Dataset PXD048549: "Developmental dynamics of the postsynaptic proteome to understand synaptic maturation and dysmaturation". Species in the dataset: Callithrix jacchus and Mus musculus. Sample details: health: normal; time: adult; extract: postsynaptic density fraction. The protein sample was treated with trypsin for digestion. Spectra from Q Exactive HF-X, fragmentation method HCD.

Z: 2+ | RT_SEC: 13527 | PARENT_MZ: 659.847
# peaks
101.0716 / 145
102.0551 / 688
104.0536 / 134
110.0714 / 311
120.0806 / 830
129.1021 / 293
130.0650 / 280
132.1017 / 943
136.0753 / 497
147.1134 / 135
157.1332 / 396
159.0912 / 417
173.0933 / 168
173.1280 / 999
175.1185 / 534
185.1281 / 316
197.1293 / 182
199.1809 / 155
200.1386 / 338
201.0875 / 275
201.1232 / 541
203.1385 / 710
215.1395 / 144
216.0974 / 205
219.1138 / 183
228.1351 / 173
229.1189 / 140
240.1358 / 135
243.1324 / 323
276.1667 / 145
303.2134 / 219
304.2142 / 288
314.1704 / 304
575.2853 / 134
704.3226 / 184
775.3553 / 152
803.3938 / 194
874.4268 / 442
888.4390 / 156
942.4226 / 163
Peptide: FAEQVEVAIEAL (confidence 99%)
Chemical formula: C60H95N13O20; Bonds covered: 7 of 11; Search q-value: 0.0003; Residues whose order the peaks leave open: F1-A2, E3-V5, I9-E10
Peak assignments: {"132.1017": "y1", "120.0806": "imm(F)", "203.1385": "y2", "102.0551": "imm(E)", "874.4268": "b8", "185.1281": "y2-H2O", "314.1704": "y3-H2O", "803.3938": "b7", "704.3226": "b6", "219.1138": "b2", "101.0716": "imm(Q)", "575.2853": "b5"}